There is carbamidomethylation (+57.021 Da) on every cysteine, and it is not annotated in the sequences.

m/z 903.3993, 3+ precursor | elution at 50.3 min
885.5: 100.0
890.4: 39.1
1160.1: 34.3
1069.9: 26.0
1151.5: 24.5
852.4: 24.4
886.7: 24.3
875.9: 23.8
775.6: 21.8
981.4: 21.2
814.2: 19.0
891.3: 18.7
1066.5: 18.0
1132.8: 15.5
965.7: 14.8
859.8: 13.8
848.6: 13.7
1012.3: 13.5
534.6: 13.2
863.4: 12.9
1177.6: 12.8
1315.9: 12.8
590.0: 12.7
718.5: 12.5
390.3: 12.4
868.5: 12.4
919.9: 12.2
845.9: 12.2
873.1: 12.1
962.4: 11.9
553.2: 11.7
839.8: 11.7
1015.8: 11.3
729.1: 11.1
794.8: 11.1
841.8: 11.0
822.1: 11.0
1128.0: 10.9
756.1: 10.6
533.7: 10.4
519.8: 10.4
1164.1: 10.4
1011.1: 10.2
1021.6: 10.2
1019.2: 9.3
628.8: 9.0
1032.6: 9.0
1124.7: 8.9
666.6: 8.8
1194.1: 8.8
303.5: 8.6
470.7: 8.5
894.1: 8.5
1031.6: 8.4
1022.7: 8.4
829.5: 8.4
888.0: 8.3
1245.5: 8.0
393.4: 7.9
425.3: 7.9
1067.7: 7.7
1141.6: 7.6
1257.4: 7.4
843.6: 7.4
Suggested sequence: LDCEETYTENSNWTIGEIYSQR
Confidence in the match: confident, 99%
Modified residues: only the fixed ones | Formula: C115H170N30O44S | Error: +1.9 ppm | Share of listed intensity explained: 28% | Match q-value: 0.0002 | Organism: Verticillium longisporum | Order not shown by the fragments: L1-E5, Y7-T8, N10-N12, G16-I18, S20-R22
Ions assigned: 390.3 (y3); 533.7 (y9^2); 553.2 (y4); 729.1 (b12^2); 822.1 (b13^2); 852.4 (y7); 863.4 (b14-18^2); 890.4 (y15-18^2); 919.9 (b15-18^2); 965.7 (y8); 981.4 (y16^2); 1012.3 (b8); 1031.6 (y17^2); 1066.5 (y9); 1141.6 (b9); 1160.1 (b19^2)

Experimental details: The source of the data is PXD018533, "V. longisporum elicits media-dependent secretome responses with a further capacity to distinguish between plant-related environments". The biological source of the sample is Verticillium longisporum. Protein digestion was performed with trypsin. Data were collected with CID fragmentation on LTQ Orbitrap Velos. MS2 resolution: low (0.5 m/z tolerance).